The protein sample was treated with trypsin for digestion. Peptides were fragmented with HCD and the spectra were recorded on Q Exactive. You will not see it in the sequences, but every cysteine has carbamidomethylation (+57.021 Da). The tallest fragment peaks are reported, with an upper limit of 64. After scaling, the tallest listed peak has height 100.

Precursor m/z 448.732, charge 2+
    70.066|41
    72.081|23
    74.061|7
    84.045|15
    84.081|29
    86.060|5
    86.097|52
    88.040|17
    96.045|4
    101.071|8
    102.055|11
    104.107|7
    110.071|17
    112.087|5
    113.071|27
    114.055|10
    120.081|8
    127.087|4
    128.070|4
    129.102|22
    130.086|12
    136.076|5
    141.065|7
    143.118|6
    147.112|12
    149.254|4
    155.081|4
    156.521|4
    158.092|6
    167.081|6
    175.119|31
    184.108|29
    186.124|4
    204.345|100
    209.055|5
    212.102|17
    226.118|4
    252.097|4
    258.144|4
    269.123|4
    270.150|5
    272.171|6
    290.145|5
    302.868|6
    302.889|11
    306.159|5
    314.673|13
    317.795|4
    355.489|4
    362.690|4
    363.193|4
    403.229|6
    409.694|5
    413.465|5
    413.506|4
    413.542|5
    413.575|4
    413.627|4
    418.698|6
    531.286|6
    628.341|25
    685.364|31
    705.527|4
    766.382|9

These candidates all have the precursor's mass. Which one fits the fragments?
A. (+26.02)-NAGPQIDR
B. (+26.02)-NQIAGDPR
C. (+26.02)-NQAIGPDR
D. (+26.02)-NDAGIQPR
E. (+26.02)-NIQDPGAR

Answer: A
b and y ions matched to peaks: 10 for A, 6 for B, 6 for C, 3 for D and 2 for E.

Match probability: 85%
Annotated peaks: y1 at 175.12, y2 at 290.15, y3 at 403.23, y4 at 531.29, y5 at 628.34, y5(2+) at 314.67, y6 at 685.36, b1 at 141.07, b2 at 212.10, b3 at 269.12, y1-NH3 at 158.09, y5-NH3(2+) at 306.16, b3-NH3 at 252.10, a1 at 113.07, a2 at 184.11, int. GP-CO at 127.09, int. GP at 155.08, int. PQ at 226.12, immonium P at 70.07, immonium Q-NH3 at 84.05, immonium L/I at 86.10, immonium D at 88.04, immonium Q at 101.07, immonium R-NH3 at 112.09